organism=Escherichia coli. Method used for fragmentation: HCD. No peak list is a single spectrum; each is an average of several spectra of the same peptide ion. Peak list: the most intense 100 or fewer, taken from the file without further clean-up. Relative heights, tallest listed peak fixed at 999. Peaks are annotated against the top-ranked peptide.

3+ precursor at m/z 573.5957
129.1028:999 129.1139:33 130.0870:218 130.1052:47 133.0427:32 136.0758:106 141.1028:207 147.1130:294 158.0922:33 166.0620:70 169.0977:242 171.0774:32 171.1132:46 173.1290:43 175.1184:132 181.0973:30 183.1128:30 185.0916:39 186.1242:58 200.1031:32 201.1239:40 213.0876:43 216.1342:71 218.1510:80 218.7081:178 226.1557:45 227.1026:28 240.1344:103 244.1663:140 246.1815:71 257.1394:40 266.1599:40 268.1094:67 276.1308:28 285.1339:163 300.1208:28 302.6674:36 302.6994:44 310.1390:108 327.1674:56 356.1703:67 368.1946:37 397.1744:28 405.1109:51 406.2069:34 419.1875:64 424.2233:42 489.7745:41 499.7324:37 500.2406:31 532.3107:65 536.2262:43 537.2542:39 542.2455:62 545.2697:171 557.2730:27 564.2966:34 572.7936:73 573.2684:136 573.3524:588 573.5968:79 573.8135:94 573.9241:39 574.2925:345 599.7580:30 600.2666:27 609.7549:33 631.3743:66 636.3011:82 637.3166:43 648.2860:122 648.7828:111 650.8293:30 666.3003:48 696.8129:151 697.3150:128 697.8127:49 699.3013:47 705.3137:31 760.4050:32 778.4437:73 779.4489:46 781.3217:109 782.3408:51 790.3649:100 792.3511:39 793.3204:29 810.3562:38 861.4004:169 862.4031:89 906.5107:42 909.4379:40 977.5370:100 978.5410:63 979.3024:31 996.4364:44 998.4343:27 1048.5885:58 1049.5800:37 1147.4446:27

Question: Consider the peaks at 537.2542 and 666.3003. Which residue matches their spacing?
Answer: A gap of 129.0461 fits glutamate (E), residue mass 129.0426.

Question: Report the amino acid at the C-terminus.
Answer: It is lysine (K).

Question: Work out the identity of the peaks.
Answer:
* 147.1130 = y1 +K
* 246.1815 = y2 +V
* 537.2542 = y4 +C(cam)M
* 666.3003 = y5 +E
* 781.3217 = y6 +D
* 542.2455 = y9^2 +SSK
* 599.7580 = y10^2 +D
* 648.2860 = y11^2 +P
* 696.8129 = y12^2 +P
* 327.1674 = b3 +E(pyro)SK
* 424.2233 = b4 +P
* 636.3011 = b6 +PD
* 810.3562 = b8 +SS
* 129.1028 = y1-H2O
* 130.0870 = y1-NH3
* 310.1390 = b3-NH3
* 406.2069 = b4-H2O
* 705.3137 = b7-H2O
* 792.3511 = b8-H2O
* 397.1744 = b8-NH3^2
* 171.0774 = a2
* 573.5968 = parent^3
* 300.1208 = internal PDS
* 405.1109 = internal DEC(cam)
* 133.0427 = immonium C(cam)
* 130.1052 = y1-H2O M+1
* 573.9241 = parent^3 M+1
* 600.2666 = y10^2 M+1
* 648.7828 = y11^2 M+1
* 697.3150 = y12^2 M+1
* 697.8127 = y12^2 M+2

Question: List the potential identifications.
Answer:
1) E(pyro)SKPPDSSKDEC(cam)MVK, probability 99%